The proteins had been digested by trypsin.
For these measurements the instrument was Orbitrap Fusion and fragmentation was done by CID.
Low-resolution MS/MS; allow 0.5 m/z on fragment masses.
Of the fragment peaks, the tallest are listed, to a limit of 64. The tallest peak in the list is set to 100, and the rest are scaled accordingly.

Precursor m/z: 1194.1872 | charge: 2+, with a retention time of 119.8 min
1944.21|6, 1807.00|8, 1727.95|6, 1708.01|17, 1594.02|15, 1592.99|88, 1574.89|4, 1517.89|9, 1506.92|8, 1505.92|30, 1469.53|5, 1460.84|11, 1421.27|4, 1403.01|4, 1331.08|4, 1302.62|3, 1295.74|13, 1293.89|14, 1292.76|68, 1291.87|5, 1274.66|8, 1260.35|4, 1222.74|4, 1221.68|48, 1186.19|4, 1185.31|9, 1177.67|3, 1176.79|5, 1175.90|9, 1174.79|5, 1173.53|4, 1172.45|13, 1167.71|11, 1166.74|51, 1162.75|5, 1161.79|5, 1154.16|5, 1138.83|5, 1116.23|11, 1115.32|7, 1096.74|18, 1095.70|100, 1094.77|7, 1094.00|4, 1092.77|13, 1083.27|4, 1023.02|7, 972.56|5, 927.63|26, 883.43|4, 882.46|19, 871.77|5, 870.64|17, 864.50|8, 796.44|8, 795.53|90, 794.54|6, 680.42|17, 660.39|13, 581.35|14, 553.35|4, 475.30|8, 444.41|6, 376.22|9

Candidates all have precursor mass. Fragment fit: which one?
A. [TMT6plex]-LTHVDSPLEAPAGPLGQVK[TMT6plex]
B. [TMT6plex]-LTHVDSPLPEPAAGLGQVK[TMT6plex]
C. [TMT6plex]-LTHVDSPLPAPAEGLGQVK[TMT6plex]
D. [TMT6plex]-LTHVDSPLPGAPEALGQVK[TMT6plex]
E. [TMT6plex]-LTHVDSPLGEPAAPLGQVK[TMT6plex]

Answer: A ([TMT6plex]-LTHVDSPLEAPAGPLGQVK[TMT6plex]). Matched b and y ions by option: 27 for A, 19 for B, 20 for C, 19 for D and 21 for E.

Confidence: 99%
Peak annotations: 1095.70 -> y_9; 795.53 -> b_5; 1592.99 -> y_14; 1292.76 -> b_10; 1166.74 -> y_10; 1221.68 -> b_9; 1505.92 -> y_13; 927.63 -> y_7; 882.46 -> b_6; 1096.74 -> y_9 isotope; 680.42 -> b_4; 1708.01 -> y_15; 870.64 -> y_6; 1594.02 -> y_14 isotope; 581.35 -> b_3; 1293.89 -> b_10 isotope; 1092.77 -> b_8; 1295.74 -> y_11; 660.39 -> y_4; 1460.84 -> b_12; 1167.71 -> y_10 isotope; 376.22 -> y_1; 1185.31 -> precursor-H2O(2+); 1517.89 -> b_13; 1807.00 -> y_16; 864.50 -> b_6-H2O; 1274.66 -> b_10-H2O; 796.44 -> b_5 isotope; 1506.92 -> y_13 isotope; 475.30 -> y_2; 1023.02 -> y_18(2+); 1727.95 -> b_15; 1944.21 -> y_17; 444.41 -> b_2; 972.56 -> y_17(2+); 871.77 -> y_6 isotope; 883.43 -> b_6 isotope; 1222.74 -> b_9 isotope; 1574.89 -> y_14-H2O; 553.35 -> a_3